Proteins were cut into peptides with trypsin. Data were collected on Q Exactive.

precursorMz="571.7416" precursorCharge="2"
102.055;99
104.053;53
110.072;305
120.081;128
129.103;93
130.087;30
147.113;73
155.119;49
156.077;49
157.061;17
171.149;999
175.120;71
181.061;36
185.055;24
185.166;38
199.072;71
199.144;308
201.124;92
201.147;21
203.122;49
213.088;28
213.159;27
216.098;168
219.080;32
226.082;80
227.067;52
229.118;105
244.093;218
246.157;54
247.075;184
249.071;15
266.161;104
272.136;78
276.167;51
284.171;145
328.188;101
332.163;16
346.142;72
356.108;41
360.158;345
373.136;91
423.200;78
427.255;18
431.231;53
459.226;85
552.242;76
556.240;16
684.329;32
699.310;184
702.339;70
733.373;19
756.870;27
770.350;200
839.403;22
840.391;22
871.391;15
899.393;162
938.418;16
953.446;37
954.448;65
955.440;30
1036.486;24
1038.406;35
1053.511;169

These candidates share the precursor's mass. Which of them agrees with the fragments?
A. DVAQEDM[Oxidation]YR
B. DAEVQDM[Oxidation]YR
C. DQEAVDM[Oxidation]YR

Candidate C.

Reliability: 0.99
Fragment ions:
102.055  immonium E
104.053  immonium M
175.120  y1
216.098  a2
226.082  b2-H2O
227.067  b2-NH3
244.093  b2
356.108  b3-NH3
373.136  b3
699.310  y5
770.350  y6
899.393  y7